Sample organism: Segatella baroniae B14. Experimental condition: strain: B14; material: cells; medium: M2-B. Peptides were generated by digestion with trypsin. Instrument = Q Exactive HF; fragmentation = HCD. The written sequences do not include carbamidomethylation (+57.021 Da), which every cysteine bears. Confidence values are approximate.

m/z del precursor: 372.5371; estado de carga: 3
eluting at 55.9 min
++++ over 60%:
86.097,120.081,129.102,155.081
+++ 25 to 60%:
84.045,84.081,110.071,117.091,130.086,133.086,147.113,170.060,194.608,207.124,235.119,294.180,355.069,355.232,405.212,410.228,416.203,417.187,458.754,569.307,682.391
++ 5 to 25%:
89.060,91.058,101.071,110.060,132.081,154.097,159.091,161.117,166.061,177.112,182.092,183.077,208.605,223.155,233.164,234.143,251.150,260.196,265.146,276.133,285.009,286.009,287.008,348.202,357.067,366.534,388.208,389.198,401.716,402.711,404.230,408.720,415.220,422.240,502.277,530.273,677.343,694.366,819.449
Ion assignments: 84.045: Q-NH3 immonium | 84.081: K-NH3 immonium | 86.097: L/I immonium | 101.071: a1 | 110.071: H immonium | 120.081: F immonium | 129.102: y1-H2O | 130.086: y1-NH3 | 147.113: y1 | 182.092: b2-H2O | 183.077: b2-NH3 | 207.124: int PH-CO | 208.605: b4-H2O 2+ | 223.155: int HL-CO | 235.119: int PH | 251.150: int HL | 265.146: b5-H2O 2+ | 276.133: int FQ | 294.180: y2 | 348.202: int PHL | 366.534: precursor-H2O 3+ | 401.716: y6-NH3 2+ | 402.711: b7-H2O 2+ | 404.230: y3-H2O | 405.212: y3-NH3 | 410.228: y6 2+ | 416.203: b4-H2O | 417.187: b4-NH3 | 422.240: y3 | 458.754: y7 2+ | 530.273: b5-NH3 | 569.307: y4 | 677.343: b6-NH3 | 682.391: y5 | 694.366: b6 | 819.449: y6
Potential peptides:
  QAPHLFQFK (99%)
Molecular formula: C54H78N14O12
Calculated mass: 1114.5924 Da
Precursor error: -2.6 ppm
Matched intensity: 66%
Backbone bonds with an ion: 7 of 8
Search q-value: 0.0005
Source protein: Putative lipoprotein (PBR_2121, D8DY81)
Residues: 92-100
Residues the ladder does not order: Q1-A2